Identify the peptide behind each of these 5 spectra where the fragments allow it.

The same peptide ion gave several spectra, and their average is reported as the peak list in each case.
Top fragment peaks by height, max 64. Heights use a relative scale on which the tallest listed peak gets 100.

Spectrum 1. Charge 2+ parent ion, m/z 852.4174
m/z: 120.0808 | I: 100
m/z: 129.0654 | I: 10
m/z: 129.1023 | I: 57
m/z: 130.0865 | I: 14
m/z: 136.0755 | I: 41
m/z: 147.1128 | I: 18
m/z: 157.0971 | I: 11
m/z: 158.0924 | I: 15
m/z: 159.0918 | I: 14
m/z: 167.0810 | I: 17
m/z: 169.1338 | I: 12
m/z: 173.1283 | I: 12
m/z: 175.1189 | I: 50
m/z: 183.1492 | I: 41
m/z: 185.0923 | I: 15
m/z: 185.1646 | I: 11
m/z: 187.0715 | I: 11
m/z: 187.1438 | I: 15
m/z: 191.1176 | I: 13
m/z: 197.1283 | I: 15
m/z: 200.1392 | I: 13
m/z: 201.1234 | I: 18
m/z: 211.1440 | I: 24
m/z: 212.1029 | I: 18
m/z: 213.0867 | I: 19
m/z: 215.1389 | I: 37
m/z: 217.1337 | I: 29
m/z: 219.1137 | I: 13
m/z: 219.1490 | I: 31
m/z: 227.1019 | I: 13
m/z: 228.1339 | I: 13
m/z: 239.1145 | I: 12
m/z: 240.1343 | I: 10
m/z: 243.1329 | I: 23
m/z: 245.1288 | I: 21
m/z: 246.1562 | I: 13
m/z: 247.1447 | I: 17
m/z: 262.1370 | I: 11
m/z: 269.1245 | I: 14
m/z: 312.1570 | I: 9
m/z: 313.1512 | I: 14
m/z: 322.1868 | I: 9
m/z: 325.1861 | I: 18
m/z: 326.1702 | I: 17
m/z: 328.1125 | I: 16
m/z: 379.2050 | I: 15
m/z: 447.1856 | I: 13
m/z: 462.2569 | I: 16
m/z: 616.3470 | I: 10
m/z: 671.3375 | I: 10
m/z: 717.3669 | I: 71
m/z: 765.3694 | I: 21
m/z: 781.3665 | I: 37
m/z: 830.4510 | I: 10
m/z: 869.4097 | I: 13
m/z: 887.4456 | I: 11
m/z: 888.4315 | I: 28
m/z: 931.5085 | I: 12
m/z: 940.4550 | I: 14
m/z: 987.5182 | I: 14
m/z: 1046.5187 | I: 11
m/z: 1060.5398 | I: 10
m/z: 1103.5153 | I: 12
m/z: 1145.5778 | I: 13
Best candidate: FAPLN(deam)SWPDNVSLDK (55%); alternatively FAPLNSWPDN(deam)VSLDK (35%)
The site of the modification is ambiguous.
Ion assignments, assuming the first: 147.1128 (y1 +K), 262.1370 (y2 +D), 462.2569 (y4 +SL), 887.4456 (y8), 219.1137 (b2 +FA), 129.1023 (y1-18), 130.0865 (y1-17), 191.1176 (a2), 120.0808 (Imm-F), 159.0918 (Imm-W)

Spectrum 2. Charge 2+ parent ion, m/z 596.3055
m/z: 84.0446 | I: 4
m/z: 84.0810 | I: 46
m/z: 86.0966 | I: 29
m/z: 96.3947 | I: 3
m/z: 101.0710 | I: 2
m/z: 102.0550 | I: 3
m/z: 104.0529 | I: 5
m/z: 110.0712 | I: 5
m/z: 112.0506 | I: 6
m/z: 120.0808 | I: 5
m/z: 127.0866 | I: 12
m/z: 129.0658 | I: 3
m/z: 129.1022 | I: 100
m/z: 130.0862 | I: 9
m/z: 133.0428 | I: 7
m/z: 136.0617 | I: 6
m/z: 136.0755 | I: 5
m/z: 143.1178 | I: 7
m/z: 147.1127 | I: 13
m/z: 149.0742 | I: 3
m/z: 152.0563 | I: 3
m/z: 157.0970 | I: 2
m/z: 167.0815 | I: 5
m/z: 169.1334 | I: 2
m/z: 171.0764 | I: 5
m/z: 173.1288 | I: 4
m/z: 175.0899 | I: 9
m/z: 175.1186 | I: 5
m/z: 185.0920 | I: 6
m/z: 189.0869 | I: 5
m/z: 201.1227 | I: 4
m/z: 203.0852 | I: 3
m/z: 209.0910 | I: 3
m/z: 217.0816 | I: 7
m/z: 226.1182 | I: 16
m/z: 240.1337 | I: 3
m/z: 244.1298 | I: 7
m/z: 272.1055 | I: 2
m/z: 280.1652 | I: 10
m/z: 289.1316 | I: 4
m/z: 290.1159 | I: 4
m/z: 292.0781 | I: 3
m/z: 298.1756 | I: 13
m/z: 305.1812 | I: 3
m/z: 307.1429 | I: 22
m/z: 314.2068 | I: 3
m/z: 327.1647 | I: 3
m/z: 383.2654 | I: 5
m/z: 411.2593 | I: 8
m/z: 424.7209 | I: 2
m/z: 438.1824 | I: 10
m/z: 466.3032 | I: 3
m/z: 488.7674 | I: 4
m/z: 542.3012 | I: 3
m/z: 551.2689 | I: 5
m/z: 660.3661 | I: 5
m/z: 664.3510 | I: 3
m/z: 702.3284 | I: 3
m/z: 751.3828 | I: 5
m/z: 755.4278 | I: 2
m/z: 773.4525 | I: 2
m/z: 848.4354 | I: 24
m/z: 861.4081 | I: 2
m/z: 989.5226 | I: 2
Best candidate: AMSELGLNASAK (99%)
Chemical formula: C49H86N14O18S
Monoisotopic mass: 1190.5965 Da
Ion assignments: 147.1127 (y1 +K), 305.1812 (y3 +SA), 660.3661 (y7), 773.4525 (y8 +L), 989.5226 (y10 +SE), 203.0852 (b2 +AM), 290.1159 (b3 +S), 129.1022 (y1-18), 130.0862 (y1-17), 201.1227 (y2-17), 272.1055 (b3-18), 175.0899 (a2), 84.0446 (Imm-E-18), 84.0810 (Imm-K-17), 86.0966 (Imm-L/I), 102.0550 (Imm-E), 104.0529 (Imm-M)

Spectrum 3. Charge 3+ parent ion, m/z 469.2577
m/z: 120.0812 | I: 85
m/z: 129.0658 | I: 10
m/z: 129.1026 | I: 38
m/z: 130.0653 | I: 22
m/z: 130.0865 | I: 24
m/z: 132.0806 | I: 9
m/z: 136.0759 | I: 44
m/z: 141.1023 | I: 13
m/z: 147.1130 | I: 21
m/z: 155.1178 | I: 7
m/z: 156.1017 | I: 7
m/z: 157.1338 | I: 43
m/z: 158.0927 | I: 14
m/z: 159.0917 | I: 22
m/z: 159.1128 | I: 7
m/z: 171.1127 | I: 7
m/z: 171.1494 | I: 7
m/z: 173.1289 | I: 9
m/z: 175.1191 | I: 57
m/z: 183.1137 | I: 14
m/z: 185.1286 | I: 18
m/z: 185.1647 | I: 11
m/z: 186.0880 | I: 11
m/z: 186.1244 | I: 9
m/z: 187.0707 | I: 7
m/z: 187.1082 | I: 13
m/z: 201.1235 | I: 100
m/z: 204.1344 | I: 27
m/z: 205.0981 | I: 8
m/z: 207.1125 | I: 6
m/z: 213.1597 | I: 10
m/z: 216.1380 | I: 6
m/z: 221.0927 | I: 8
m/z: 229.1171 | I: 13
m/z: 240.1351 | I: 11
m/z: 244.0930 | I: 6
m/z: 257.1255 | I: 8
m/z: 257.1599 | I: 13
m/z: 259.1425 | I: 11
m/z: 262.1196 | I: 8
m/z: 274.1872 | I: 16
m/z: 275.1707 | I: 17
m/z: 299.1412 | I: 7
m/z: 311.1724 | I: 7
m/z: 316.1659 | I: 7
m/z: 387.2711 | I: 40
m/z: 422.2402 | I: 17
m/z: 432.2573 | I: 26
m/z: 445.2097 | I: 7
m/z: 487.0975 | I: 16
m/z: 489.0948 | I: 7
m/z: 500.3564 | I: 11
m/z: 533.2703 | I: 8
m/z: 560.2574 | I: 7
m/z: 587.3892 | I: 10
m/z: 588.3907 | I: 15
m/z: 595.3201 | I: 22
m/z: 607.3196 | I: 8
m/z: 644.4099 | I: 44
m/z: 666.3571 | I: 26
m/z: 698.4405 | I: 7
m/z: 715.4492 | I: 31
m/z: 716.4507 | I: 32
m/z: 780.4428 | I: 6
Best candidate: ALAGQWLAYGVTR (90%)
Chemical formula: C65H100N18O17
Monoisotopic mass: 1404.7514 Da
Ion assignments: 175.1191 (y1 +R), 432.2573 (y4 +GVT), 595.3201 (y5 +Y), 666.3571 (y6 +A), 185.1286 (b2 +AL), 158.0927 (y1-17), 259.1425 (y2-17), 157.1338 (a2), 257.1255 (int(AGQ)), 136.0759 (Imm-Y), 159.0917 (Imm-W)

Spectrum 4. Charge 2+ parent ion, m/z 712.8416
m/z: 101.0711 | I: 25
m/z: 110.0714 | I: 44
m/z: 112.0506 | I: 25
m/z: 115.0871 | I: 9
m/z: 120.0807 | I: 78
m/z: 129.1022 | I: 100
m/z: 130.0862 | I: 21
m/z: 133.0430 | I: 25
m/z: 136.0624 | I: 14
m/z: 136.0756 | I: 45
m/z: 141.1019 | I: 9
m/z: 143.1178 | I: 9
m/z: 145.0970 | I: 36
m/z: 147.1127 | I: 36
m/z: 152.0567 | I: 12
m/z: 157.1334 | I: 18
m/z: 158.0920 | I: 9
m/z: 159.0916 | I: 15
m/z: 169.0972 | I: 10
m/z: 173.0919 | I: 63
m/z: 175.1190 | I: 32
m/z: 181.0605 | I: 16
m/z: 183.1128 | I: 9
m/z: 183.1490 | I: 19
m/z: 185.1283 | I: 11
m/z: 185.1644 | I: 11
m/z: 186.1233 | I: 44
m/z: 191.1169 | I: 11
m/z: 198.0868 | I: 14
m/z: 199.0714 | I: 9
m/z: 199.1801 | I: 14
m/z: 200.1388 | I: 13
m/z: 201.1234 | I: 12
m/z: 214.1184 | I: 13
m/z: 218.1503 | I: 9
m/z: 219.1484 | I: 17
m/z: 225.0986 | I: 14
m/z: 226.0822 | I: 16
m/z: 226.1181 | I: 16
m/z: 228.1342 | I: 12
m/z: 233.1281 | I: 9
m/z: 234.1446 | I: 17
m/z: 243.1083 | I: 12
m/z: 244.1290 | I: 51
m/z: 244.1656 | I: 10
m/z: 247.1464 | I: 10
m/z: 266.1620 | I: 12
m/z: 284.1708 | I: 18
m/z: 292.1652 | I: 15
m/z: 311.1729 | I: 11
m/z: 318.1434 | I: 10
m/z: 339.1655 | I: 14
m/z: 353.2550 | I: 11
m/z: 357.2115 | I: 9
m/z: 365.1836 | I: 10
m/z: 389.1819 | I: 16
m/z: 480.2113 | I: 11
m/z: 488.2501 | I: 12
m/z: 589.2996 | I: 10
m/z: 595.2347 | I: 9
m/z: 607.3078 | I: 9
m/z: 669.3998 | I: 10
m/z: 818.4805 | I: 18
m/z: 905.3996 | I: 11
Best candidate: TAALVM(ox)NIDDMSK (99%)
Chemical formula: C58H101N15O22S2
Monoisotopic mass: 1423.6687 Da
Ion assignments: 147.1127 (y1 +K), 234.1446 (y2 +S), 365.1836 (y3 +M), 480.2113 (y4 +D), 595.2347 (y5 +D), 173.0919 (b2 +TA), 244.1290 (b3 +A), 357.2115 (b4 +L), 129.1022 (y1-18), 130.0862 (y1-17), 905.3996 (y8-64), 226.1181 (b3-18), 145.0970 (a2)

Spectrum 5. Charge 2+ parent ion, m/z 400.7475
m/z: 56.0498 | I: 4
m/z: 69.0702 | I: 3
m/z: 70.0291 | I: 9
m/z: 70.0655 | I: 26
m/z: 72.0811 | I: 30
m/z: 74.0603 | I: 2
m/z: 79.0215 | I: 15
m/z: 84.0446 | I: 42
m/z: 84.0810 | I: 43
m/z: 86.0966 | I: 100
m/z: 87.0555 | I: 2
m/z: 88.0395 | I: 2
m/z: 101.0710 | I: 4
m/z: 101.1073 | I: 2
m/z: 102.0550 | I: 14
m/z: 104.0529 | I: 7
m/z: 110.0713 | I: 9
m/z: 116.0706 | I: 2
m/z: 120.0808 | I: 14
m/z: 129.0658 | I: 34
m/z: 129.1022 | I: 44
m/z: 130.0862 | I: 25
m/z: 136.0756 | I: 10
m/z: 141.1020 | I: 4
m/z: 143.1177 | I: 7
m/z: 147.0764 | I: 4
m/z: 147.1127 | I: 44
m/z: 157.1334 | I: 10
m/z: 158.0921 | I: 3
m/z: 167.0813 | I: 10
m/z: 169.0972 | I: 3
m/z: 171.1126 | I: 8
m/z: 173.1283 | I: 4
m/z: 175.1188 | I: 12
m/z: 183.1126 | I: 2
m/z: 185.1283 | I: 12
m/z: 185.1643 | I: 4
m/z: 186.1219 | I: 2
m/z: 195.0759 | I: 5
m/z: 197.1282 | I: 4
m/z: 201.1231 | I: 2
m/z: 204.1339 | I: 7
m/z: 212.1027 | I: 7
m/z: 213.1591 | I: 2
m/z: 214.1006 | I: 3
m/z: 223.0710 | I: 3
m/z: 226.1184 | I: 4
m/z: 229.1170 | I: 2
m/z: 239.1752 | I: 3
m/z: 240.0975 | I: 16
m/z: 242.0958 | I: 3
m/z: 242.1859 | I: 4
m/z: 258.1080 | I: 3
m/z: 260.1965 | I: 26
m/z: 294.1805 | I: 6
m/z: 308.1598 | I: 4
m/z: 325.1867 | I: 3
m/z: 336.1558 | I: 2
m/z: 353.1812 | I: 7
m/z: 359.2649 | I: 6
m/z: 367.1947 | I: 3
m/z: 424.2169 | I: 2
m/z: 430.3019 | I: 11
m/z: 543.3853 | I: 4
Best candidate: EQIAVLK (99%)
Chemical formula: C36H65N9O11
Monoisotopic mass: 799.4804 Da
Ion assignments: 147.1127 (y1 +K), 260.1965 (y2 +L), 359.2649 (y3 +V), 430.3019 (y4 +A), 543.3853 (y5 +I), 258.1080 (b2 +EQ), 129.1022 (y1-18), 130.0862 (y1-17), 242.1859 (y2-18), 240.0975 (b2-18), 353.1812 (b3-18), 424.2169 (b4-18), 102.0550 (a1), 143.1177 (int(AV-28)), 157.1334 (int(IA-28)), 171.1126 (int(AV)), 185.1283 (int(IA)), 185.1643 (int(VL-28)), 213.1591 (int(VL)), 72.0811 (Imm-V), 84.0446 (Imm-E-18), 84.0810 (Imm-K-17), 86.0966 (Imm-L/I), 101.0710 (Imm-Q), 101.1073 (Imm-K)

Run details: The sample is from Escherichia coli. Fragmentation mode: HCD.